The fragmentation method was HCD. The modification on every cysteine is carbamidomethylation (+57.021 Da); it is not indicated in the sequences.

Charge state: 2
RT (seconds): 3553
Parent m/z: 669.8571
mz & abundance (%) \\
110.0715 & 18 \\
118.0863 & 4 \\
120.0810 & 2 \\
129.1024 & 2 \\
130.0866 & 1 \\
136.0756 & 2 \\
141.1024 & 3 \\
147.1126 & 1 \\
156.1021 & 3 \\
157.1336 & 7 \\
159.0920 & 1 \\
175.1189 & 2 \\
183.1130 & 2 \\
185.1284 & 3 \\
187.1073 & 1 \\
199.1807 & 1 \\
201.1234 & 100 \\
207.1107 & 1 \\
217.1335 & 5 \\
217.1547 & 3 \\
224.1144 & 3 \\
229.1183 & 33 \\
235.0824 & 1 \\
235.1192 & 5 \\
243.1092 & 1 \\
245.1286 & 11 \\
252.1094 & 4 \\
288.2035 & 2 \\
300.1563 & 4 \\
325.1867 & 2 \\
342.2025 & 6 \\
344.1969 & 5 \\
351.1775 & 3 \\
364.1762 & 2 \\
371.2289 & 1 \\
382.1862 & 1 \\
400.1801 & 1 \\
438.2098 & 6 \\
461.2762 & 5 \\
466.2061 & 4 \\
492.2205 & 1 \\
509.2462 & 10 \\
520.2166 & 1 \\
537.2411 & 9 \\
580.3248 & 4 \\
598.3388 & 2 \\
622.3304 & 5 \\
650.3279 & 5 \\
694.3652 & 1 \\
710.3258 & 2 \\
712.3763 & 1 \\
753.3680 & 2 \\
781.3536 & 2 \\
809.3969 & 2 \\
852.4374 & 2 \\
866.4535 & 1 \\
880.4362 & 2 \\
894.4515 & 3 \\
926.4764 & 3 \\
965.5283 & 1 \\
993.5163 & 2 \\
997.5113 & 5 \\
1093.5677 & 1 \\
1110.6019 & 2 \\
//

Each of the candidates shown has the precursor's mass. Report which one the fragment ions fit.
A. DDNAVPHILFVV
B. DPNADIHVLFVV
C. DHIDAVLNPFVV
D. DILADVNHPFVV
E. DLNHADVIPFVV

Candidate D. Compare the matched b and y ions: 2 for A, 2 for B, 3 for C, 10 for D and 5 for E.

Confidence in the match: firm, 99%
Fragment ions: {"y1": 118.0863, "y2": 217.1547, "y4": 461.2762, "y5": 598.3388, "y6": 712.3763, "y8": 926.4764, "y9": 997.5113, "y10": 1110.6019, "b2": 229.1183, "b3": 342.2025, "y10-NH3": 1093.5677, "a2": 201.1234, "int(LA-CO)": 157.1336, "int(LA)": 185.1284, "int(PF-CO)": 217.1335, "int(NH-CO)": 224.1144, "int(HP)": 235.1192, "int(PF)": 245.1286, "int(NH)": 252.1094, "int(LAD)": 300.1563, "int(PFV)": 344.1969, "int(VNH)": 351.1775, "int(HPF)": 382.1862, "int(ADVN)": 400.1801, "int(DVNH)": 466.2061, "imm(H)": 110.0715, "imm(F)": 120.0810}